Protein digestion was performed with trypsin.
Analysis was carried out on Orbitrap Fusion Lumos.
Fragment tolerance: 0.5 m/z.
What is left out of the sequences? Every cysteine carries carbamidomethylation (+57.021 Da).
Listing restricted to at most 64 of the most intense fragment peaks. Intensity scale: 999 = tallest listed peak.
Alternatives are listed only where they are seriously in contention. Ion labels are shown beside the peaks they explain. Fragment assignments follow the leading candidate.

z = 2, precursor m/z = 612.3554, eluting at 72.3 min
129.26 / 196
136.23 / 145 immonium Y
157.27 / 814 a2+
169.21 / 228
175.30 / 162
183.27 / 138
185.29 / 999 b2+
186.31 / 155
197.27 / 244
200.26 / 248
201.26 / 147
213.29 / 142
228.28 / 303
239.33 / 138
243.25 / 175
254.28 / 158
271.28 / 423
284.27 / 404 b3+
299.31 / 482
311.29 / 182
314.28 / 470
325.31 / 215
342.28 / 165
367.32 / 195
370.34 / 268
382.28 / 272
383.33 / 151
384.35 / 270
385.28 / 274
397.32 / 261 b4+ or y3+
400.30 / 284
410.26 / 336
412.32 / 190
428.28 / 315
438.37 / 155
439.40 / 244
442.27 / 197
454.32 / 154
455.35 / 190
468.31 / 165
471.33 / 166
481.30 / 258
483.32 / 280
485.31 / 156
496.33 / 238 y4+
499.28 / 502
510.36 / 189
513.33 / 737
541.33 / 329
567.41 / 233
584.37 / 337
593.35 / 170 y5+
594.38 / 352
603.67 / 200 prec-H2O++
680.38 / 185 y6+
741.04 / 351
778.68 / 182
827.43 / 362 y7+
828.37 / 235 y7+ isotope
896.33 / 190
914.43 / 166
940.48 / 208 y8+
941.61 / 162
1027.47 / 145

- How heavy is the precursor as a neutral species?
  Taking the proton mass 1.00728 off the m/z and then multiplying by 2 gives 1222.696 Da.

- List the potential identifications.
  #1 AIVIFSPVYSK (prob. 99%)

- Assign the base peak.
  m/z 185.29: b2+, the first 2 residues (AI), charge 1+.

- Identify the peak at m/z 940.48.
  The ion y8+ accounts for m/z 940.48: the last 8 residues (IFSPVYSK), charge 1+.

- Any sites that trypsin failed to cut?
  Count: 0.